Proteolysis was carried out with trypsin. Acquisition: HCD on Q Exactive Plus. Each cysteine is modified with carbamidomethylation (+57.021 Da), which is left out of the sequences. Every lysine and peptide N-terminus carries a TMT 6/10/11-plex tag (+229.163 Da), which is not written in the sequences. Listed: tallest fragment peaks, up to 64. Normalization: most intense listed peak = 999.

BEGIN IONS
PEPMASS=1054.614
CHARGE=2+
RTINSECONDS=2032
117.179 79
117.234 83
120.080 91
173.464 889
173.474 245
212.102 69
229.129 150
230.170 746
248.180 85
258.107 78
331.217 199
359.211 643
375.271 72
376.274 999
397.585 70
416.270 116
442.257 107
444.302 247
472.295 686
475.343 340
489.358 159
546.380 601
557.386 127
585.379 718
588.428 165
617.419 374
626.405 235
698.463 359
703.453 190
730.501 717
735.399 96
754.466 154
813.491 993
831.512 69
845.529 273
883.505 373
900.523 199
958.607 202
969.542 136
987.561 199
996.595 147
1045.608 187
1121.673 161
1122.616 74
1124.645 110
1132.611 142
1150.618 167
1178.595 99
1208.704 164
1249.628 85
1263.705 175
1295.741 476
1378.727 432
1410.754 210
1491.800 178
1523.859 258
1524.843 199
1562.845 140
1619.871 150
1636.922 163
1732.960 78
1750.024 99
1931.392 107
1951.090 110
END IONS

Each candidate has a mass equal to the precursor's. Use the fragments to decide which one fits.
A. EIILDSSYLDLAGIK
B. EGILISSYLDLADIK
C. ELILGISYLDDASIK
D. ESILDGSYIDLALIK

A
Matched ions (b and y): 28 for A, 6 for B, 12 for C and 6 for D.

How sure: secure
Annotated peaks:
376.27 y1
489.36 y2
546.38 y3
617.42 y4
730.50 y5
845.53 y6
958.61 y7
1121.67 y8
1208.70 y9
1295.74 y10
1410.75 y11
1523.86 y12
1636.92 y13
1750.02 y14
359.21 b1
472.30 b2
585.38 b3
698.46 b4
813.49 b5
900.52 b6
987.56 b7
1150.62 b8
1263.71 b9
1378.73 b10
1491.80 b11
1562.85 b12
1619.87 b13
1732.96 b14
969.54 b7-H2O
1132.61 b8-H2O
331.22 a1
444.30 a2
557.39 a3
1122.62 a8
1045.61 precursor-H2O++
230.17 tag ion